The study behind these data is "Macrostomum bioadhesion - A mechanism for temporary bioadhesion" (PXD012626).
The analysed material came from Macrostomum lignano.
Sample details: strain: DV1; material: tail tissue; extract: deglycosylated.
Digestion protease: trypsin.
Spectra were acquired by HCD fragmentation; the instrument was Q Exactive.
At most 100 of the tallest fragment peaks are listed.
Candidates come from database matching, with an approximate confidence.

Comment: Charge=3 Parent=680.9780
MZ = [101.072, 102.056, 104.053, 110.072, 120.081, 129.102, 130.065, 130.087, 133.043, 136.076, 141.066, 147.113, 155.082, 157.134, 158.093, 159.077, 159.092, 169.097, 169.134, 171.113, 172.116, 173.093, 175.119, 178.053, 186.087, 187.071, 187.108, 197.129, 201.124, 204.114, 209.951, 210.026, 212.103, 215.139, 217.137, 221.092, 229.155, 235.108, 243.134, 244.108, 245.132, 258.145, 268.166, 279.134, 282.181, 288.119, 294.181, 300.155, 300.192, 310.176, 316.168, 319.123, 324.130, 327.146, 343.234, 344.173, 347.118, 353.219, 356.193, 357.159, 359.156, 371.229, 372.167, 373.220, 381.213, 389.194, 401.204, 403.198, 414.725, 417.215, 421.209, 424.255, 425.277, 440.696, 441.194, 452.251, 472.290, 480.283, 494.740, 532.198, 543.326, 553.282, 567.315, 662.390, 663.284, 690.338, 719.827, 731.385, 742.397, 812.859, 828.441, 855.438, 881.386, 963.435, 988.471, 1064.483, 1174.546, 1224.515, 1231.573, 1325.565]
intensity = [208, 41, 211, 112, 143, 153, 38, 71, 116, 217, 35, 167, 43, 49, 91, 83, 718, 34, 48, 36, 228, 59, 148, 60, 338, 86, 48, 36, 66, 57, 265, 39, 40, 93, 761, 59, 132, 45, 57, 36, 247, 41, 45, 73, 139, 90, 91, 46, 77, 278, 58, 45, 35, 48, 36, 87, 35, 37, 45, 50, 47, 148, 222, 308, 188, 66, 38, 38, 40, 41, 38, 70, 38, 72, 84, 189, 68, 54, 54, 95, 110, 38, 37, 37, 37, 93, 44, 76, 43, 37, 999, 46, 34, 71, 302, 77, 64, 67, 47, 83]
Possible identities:
- MLATGELTC[Carbamidomethyl]TGTDHC[Carbamidomethyl]VFK: 99%
PTMs: carbamidomethylation on C9 and carbamidomethylation on C15 | Formula: C85H137N23O29S3 | Calculated mass: 2039.9115 Da | Mass error: +0.3 ppm | Intensity explained: 27% | Bond coverage: 13 of 17 | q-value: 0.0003 | Order not shown by the fragments: M1-L2, G5-E6, G11-D13
Peaks accounted for:
y1	147.113
y2	294.181
y3^2	197.129
y4	553.282
y5	690.338
y8	963.435
y9	1064.483
y10	1224.515
y11	1325.565
y11^2	663.284
y12^2	719.827
y14^2	812.859
b2	245.132
b3	316.168
b4	417.215
y1-H2O	129.102
y1-NH3	130.087
a2	217.137
int(TGE)	288.119
int(GEL)	300.155
int(ATGE)	359.156
int(TGEL)	401.204
imm(E)	102.056
imm(M)	104.053
imm(H)	110.072
imm(F)	120.081
imm(C(cam))	133.043